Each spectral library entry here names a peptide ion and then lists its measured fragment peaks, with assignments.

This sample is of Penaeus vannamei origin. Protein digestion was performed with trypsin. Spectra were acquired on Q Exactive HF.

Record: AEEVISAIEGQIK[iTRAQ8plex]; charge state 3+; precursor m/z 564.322
[102.055,16] [imm(E)];[129.066,7];[143.099,11];[145.098,8]
[145.111,10];[163.111,6];[169.060,8];[173.092,30] [a2]
[175.119,11];[183.113,7] [internal IS-H2O];[186.087,17] [internal GQ];[201.087,43] [b2]
[201.121,7] [internal IS];[201.183,30];[219.193,36];[221.194,6]
[229.118,8] [internal EV];[243.135,7] [internal IE];[254.150,11] [internal ISA-H2O];[259.091,6] [internal EE]
[272.160,10] [internal ISA];[297.118,12];[305.209,11] [cleaved tag];[330.129,32] [b3]
[360.178,27];[401.205,11] [a4];[429.197,16] [b4];[450.316,7]
[451.316,100] [y1];[465.290,7];[470.186,11];[569.255,11]
[604.391,7];[682.346,7] [b7-H2O];[749.481,16] [y4];[781.281,7]
[822.454,11];[878.526,10] [y5];[880.349,7];[984.559,7]
Confidence: secure

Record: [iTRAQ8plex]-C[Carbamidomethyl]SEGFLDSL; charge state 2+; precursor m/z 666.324
[110.071,33];[132.101,36] [y1];[136.075,65];[141.092,19]
[143.101,26];[145.099,45];[157.096,26];[159.091,18]
[160.087,20];[163.111,24];[173.128,21];[175.119,24]
[201.124,20] [y2-H2O];[201.182,80];[203.066,26];[203.183,25]
[219.133,54] [y2];[219.192,79];[221.194,26];[229.119,28]
[253.078,91];[305.207,56];[323.217,76];[404.276,19]
[418.292,20];[434.250,26];[451.315,55];[465.240,37] [b1]
[480.293,30];[547.341,18];[563.442,18];[598.384,23]
[662.362,31];[738.333,67] [b4];[791.405,100];[857.404,27] [a5]
[885.402,64] [b5];[904.488,89];[1003.557,63];[1113.511,20] [b7]
Confidence: secure

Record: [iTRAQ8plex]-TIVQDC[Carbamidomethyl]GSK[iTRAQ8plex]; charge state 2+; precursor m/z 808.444
[139.087,13];[141.093,54];[143.099,10];[145.100,14]
[147.110,62];[149.117,12];[159.104,20];[187.099,12]
[188.102,14];[201.182,27];[203.184,100];[205.190,17]
[219.193,22];[221.194,73];[223.201,15];[305.207,28]
[362.227,23];[388.242,32];[392.240,14];[406.254,49] [b1]
[451.313,25] [y1];[491.300,17];[501.328,20] [b2-H2O];[519.339,43] [b2]
[595.367,11] [y3];[604.393,19];[618.415,34] [b3];[746.469,16] [b4]
[755.396,29] [y4];[791.427,11];[799.441,15] [p-H2O++];[861.495,23] [b5]
[870.422,16] [y5];[998.479,16] [y6];[1097.549,20] [y7];[1210.633,14] [y8]
[1311.684,59];[1395.707,12];[1451.773,10];[1469.783,16]
Confidence: secure

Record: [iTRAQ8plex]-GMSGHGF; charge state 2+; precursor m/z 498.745
[110.071,100] [imm(H)];[136.075,5];[141.093,8];[143.101,6]
[145.099,8];[147.110,6];[153.107,6];[157.096,5]
[158.108,5];[159.103,7];[160.087,7];[161.110,4]
[163.111,7];[167.092,5] [internal GH-CO];[175.119,7];[195.087,5] [internal GH]
[201.182,17];[203.183,10];[205.190,5];[219.193,15]
[221.193,10];[223.200,5];[274.686,5];[305.208,8] [cleaved tag]
[323.217,19];[360.163,4] [y3];[362.230,7] [b1];[373.697,21]
[382.148,6];[387.693,11] [b5++];[416.205,6] [b6++];[451.314,19]
[489.740,5] [p-H2O++];[493.271,6] [b2];[548.365,15];[564.400,5]
[580.299,6] [b3];[619.310,7] [b4-H2O];[637.322,28] [b4];[695.327,7]
Confidence: secure